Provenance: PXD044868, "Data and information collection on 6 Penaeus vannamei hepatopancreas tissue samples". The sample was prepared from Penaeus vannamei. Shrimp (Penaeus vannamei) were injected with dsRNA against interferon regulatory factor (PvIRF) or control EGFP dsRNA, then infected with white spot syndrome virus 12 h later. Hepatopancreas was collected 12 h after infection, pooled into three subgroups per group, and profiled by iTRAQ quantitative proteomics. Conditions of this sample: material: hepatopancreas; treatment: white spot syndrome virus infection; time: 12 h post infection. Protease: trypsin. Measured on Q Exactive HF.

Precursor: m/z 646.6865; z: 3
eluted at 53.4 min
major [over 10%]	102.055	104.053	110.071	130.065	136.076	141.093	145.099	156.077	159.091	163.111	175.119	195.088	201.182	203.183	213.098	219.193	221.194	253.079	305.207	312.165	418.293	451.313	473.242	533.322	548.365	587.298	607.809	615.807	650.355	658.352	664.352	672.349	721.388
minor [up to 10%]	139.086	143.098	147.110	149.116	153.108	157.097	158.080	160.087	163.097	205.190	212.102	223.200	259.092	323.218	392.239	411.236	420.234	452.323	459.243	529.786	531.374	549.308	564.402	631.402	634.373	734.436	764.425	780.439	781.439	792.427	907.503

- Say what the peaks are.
  156.077 y1 +H, 213.098 y2 +G, 312.165 y3 +V, 411.236 y4 +V, 418.293 b1 +(itraq8)-I, 533.322 b2 +D, 664.352 b3 +M, 721.388 b4 +G, 792.427 b5 +A, 473.242 b6 2+ +H(ox), 529.786 b7 2+ +L, 587.298 b8 2+ +D, 615.807 b9 2+ +G, 672.349 b10 2+ +L, 195.088 y2-H2O, 764.425 a5, 157.097 internal-VG, 104.053 immonium M, 110.071 immonium H

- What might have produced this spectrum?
  (itraq8)-IDMGAH(ox)LDGLIAVVGH [0.98]

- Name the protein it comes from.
  Putative proliferation-associated protein 2G4 (C7M84_017621, A0A3R7QDZ5), residues 105 to 120; it is shared, with other genes numbering 1.